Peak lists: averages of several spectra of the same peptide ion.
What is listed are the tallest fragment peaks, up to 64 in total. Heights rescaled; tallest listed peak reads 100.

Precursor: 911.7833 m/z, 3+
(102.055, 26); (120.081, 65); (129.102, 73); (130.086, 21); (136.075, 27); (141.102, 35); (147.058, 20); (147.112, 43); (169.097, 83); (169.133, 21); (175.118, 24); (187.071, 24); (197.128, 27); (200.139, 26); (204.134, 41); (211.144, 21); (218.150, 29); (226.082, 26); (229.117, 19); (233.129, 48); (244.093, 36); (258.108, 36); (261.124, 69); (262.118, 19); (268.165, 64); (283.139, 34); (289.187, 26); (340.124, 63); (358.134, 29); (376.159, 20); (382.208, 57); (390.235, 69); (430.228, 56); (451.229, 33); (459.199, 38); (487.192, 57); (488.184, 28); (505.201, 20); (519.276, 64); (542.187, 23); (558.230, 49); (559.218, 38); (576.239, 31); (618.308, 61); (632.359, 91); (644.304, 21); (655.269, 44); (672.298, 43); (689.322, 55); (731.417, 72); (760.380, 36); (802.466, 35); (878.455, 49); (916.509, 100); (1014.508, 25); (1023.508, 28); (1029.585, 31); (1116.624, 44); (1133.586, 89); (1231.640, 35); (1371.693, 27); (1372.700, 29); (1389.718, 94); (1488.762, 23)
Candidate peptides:
  GEAELASTDPVTIEAEELFITSPEGK | 0.90
Molecular formula: C119H189N27O46
Calculated monoisotopic mass: 2732.3280 Da
Share of listed intensity explained: 18%
Source protein: Glutathione/L-cysteine transport system ATP-binding/permease protein CydD (cydD, P29018)
Location: 338-363
Species: Escherichia coli
Matched peaks: {"imm E": 102.055, "imm F": 120.081, "y1-H2O+": 129.102, "y1-NH3+": 130.086, "y1+": 147.112, "b2+": 187.071, "y2+": 204.134, "b3+": 258.108, "y4+": 430.228, "y6+": 618.308, "y8+": 878.455}

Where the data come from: The sample material stems from Escherichia coli. Fragmentation = HCD.